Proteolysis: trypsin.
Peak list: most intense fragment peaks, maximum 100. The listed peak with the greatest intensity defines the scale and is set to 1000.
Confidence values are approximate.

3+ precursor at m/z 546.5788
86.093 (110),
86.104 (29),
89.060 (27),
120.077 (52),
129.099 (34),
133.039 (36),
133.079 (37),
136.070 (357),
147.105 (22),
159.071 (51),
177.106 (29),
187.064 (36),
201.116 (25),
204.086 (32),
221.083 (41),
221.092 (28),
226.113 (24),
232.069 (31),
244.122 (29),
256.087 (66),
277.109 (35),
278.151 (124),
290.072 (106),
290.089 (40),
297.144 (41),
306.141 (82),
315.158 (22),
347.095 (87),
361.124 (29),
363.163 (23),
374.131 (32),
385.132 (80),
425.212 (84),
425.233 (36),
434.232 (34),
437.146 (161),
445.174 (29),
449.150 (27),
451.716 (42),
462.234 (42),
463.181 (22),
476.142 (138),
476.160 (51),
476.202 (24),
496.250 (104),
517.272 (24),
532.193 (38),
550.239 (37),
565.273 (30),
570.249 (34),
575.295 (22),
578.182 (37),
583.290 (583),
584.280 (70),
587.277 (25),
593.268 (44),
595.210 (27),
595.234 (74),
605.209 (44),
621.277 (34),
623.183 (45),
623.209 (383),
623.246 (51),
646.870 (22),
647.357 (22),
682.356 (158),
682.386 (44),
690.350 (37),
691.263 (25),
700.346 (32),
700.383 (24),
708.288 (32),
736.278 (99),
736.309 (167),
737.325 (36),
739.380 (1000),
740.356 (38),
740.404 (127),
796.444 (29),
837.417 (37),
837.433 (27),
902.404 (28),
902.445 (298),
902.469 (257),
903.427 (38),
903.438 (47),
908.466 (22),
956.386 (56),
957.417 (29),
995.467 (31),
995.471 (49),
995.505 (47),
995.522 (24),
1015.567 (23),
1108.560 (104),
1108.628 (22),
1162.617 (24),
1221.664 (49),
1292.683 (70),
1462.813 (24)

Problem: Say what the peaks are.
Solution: 278.151 y2+ +MK; 496.250 y4+ +AF; 583.290 y5+ +S; 682.356 y6+ +V; 739.380 y7+ +G; 902.445 y8+ +Y; 1162.617 y10+ +FI; 347.095 b3+ +DAC(cam); 476.142 b4+ +E; 623.209 b5+ +F; 736.309 b6+ +I; 956.386 b8+ +YG; 565.273 y5-H2O+; 605.209 b5-H2O+; 221.092 internal YG; 437.146 internal C(cam)EF

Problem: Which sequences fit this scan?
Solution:
- DAC(cam)EFIYGVSAFMK: very strong, 99%

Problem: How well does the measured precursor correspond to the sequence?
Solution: Error -7.3 ppm vs. calculated m/z 546.5828.

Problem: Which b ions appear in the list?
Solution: b3, b4, b5, b6 and b8.

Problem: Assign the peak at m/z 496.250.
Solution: You are looking at y4+ at m/z 496.250, which corresponds to the last 4 residues (AFMK), charge 1+.

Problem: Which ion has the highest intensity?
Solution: The peak at m/z 739.380 is y7+: the last 7 residues (GVSAFMK), charge 1+.